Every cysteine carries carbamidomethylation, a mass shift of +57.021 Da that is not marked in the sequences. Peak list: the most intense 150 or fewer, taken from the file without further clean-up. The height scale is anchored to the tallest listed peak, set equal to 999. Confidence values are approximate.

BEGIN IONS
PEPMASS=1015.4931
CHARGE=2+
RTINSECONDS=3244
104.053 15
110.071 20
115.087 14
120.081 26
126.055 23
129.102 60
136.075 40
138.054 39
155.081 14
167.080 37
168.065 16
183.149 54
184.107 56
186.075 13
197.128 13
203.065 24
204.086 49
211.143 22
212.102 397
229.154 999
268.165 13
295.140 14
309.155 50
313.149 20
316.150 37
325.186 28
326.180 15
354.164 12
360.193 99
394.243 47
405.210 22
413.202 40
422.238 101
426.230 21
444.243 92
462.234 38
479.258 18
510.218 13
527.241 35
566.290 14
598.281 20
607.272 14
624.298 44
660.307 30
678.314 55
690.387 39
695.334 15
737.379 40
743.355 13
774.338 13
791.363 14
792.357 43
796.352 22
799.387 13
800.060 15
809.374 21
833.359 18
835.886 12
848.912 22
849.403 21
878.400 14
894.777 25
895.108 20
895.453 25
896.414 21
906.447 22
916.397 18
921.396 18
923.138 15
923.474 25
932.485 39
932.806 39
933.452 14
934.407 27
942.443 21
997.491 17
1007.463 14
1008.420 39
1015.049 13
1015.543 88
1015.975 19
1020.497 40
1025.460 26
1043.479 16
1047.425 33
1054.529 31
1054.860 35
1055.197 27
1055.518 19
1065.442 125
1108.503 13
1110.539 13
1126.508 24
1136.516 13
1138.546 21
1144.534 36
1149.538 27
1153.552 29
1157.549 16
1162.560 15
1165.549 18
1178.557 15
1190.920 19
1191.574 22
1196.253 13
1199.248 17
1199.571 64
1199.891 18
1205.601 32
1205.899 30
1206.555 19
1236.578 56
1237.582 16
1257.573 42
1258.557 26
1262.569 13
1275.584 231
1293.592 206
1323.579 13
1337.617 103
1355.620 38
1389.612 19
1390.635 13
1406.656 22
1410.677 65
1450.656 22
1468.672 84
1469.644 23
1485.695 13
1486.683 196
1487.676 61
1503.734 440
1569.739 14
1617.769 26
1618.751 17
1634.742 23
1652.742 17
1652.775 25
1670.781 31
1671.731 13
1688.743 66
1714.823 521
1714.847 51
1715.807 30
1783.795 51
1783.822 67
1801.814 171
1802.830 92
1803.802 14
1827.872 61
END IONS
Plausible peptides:
- SDIPNPIGSENSEKTTMPL (confidence 99%)
Modified residues: none
Chemical formula: C85H140N22O33S
Calculated mass: 2028.9674 Da
Precursor error: +2.1 ppm
Share of listed intensity explained: 61%
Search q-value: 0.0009
Protein match: Alpha-S1-casein (CSN1S1, P02662)
Assignments:
104.05  imm. M
184.11  int PN-CO
203.07  b(2)
211.14  y(2)-H2O
212.10  int PN
229.15  y(2)
268.17  int PIG
309.16  int PNP
316.15  b(3)
325.19  int IPN
360.19  y(3)
413.20  b(4)
422.24  int IPNP
462.23  int KTTM
479.26  int PNPIG
510.22  b(5)-NH3
527.24  b(5)
566.29  int PNPIGS
598.28  int PIGSEN
607.27  b(6)-NH3
624.30  b(6)
690.39  y(6)
695.33  y(13)-NH3 2+
737.38  b(7)
743.36  y(14)-H2O 2+
835.89  b(16) 2+
848.91  y(16)-H2O 2+
906.45  y(8)
1020.50  y(9)
1149.54  y(10)
1236.58  y(11)
1237.58  y(11) isotope
1275.58  y(12)-H2O
1293.59  y(12)
1323.58  b(13)-NH3
1450.66  b(14)-H2O
1468.67  b(14)
1486.68  y(14)-NH3
1487.68  y(14)-NH3 isotope
1503.73  y(14)
1569.74  b(15)
1617.77  y(15)
1652.78  b(16)-H2O
1670.78  b(16)
1714.82  y(16)
1783.82  b(17)-H2O
1801.81  b(17)
1802.83  b(17) isotope

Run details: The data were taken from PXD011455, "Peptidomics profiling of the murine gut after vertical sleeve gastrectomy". The sample comes from Mus musculus. Sample details: extract: 80% acetonitrile supernatant, HLB solid phase extraction, reduced and alkylated peptides. Undigested sample; no protease applied. Data acquired on Q Exactive.